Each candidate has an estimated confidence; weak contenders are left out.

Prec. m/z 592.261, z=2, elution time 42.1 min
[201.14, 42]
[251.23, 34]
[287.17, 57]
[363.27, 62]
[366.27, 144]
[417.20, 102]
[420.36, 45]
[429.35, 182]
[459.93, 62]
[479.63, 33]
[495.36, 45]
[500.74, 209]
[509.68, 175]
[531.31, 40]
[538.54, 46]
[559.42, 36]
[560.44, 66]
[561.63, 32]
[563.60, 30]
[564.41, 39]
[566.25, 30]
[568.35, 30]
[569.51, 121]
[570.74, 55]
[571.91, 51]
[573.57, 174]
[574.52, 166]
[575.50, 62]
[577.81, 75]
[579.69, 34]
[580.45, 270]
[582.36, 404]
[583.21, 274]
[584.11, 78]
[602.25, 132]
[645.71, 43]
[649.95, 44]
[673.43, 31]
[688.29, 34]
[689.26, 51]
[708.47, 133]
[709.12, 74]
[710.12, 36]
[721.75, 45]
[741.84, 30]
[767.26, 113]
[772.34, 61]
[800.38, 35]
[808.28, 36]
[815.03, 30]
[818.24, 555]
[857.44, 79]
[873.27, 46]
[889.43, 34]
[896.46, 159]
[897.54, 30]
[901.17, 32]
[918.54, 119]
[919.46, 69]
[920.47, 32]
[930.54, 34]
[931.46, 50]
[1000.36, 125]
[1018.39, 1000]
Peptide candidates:
1. SAEEGGASETVF (99%)
Mods: none
Calculated mass: 1182.5041 Da
Cleavages seen: 7 of 11
From protein: Calcium-transporting ATPase (A0A8W8LZZ6)
Taxon: Magallana gigas
Observed mass: 1182.507 Da
Assignments: 1018.39 b11 | 818.24 b9 | 582.36 y5 | 896.46 y9 | 366.27 y3 | 602.25 b7 | 1000.36 b11-H2O | 767.26 y8 | 417.20 b4 | 689.26 b8 | 495.36 y4 | 531.31 b6 | 800.38 b9-H2O | 897.54 y9 13C

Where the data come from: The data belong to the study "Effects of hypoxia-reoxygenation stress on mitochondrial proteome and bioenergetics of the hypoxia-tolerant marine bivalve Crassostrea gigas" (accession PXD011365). The analysed material came from Magallana gigas. Experimental condition: material: gill mitochondria. Proteolytic enzyme: trypsin. Dissociation method: CID. Fragment tolerance: 0.5 m/z.